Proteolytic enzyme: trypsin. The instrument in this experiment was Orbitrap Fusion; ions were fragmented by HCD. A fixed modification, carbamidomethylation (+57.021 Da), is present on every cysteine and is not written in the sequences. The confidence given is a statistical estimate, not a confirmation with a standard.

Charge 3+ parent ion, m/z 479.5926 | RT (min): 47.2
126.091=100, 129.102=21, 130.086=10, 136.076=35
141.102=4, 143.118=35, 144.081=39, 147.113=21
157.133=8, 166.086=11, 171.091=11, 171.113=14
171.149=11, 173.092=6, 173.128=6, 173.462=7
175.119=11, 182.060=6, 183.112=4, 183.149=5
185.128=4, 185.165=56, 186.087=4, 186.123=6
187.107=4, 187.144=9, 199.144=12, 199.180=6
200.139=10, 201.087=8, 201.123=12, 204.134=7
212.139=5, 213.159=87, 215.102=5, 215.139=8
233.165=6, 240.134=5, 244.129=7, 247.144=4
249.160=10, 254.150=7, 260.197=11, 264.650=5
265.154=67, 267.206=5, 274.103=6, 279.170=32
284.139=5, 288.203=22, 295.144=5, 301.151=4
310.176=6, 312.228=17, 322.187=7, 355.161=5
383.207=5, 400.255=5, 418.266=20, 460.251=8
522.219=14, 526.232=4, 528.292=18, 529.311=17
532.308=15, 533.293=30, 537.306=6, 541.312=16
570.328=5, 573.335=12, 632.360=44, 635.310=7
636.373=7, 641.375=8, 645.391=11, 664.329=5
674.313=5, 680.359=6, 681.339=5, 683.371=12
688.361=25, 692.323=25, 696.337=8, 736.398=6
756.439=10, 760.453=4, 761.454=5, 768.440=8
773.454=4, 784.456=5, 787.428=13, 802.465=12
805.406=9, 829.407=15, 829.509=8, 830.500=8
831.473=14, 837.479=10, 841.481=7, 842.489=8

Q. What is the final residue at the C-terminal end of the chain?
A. K, lysine.

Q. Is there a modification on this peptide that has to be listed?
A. No.

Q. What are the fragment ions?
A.
129.10 → y1-H2O
130.09 → y1-NH3
136.08 → immonium Y
147.11 → y1
201.12 → y4-NH3++
244.13 → b2
260.20 → y2
274.10 → int. DGT
400.26 → y4-H2O
418.27 → y4
522.22 → b4
533.29 → y5
632.36 → y6
664.33 → a6
674.31 → b6-H2O
692.32 → b6
784.46 → y8-H2O
802.47 → y8
805.41 → b7

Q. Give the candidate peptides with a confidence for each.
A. KDDYLGIVDGTIK [near certain, 99%]

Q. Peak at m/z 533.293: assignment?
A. The peak at m/z 533.293 belongs to y5, i.e. the last 5 residues (DGTIK), charge 1+.

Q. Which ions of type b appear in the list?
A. b2, b4, b6 and b7.